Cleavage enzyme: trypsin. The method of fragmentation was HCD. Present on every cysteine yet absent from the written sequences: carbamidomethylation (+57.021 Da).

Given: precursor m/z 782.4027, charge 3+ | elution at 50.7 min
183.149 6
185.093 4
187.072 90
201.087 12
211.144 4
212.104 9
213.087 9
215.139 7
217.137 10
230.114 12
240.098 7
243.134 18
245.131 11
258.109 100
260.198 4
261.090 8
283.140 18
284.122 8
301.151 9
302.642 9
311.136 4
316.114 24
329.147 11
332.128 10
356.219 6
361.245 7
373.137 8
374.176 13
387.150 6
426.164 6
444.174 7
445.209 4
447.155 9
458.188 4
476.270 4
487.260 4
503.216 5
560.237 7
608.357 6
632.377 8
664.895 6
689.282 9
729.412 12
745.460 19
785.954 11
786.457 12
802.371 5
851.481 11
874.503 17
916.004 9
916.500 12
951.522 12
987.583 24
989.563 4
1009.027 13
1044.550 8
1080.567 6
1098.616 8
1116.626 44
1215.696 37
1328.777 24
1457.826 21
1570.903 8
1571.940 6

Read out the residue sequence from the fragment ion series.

At charge 3+, a precursor m/z of 782.4027 gives a neutral mass of 2344.186 Da.

y series | from C-terminus | start H2O + H+ (19.018):
y2 260.198: +241.180 = a gap that could be K + L/I
y3 361.245: +101.047 = T
y4 476.270: +115.025 = D
y5 632.377: +156.107 = R
y6 745.460: +113.083 = L/I
y7 874.503: +129.043 = E
y8 987.583: +113.080 = L/I
y9 1116.626: +129.043 = E
y10 1215.696: +99.070 = V
y11 1328.777: +113.081 = L/I
y12 1457.826: +129.049 = E
y13 1570.903: +113.077 = L/I
Between the last y ion and the whole peptide (MH+): 774.29 = a gap, left open

Take a proton (1.007) as the start and read the b series from the N-terminus:
b? 187.072: +186.065 = a gap that could be W, or A + D, or E + G
b? 258.109: +71.037 = A
b? 329.147: +71.038 = A
b? 444.174: +115.027 = D

Given the precursor mass, the b ion at 444.174 and the y ion at 1570.903 break bonds that are 331.12 apart: a gap, left open

These steps get as far as [186.065 Da]AAD[331.12 Da]LELVELELRDT[241.180 Da], leaving the gaps open. Mass does not tell L from I, so L stands for either.

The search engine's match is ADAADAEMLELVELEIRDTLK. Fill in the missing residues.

186.065 = AD (calculated 186.064)
331.12 = AEM (calculated 331.120)
241.180 = LK (calculated 241.179)
Its calculated mass is 2344.183 Da, and the precursor gives 2344.186.

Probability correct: 99%
Interpreted peaks:
  258.11 b3
  187.07 b2
  1116.63 y9
  1215.70 y10
  987.58 y8
  316.11 int(DAE)
  1328.78 y11
  1457.83 y12
  745.46 y6
  243.13 int(LE)
  874.50 y7
  1009.03 y17²⁺
  374.18 int(EML)
  201.09 int(AE)
  916.50 y15²⁺ iso1
  951.52 y16²⁺
  729.41 y12²⁺
  786.46 y13²⁺ iso1
  230.11 a3
  329.15 b4
  785.95 y13²⁺
  851.48 y14²⁺
  245.13 int(ML)
  217.14 int(ML-CO)
  332.13 int(AEM)
  447.16 int(DAEM)
  916.00 y15²⁺
  301.15 a4
  1570.90 y13
  632.38 y5
  373.14 int(DAAD)
  1098.62 y9-H2O
  261.09 int(EM)
  1044.55 y18²⁺
  240.10 b3-H2O
  215.14 int(TL)
  361.25 y3
  444.17 b5
  356.22 int(LEL)
  426.16 b5-H2O
  608.36 y10²⁺
  387.15 int(ADAE)
  664.90 y11²⁺
  503.22 int(EMLE)
  260.20 y2
  476.27 y4
  487.26 int(MLEL)
  311.14 b4-H2O
  445.21 int(AEML)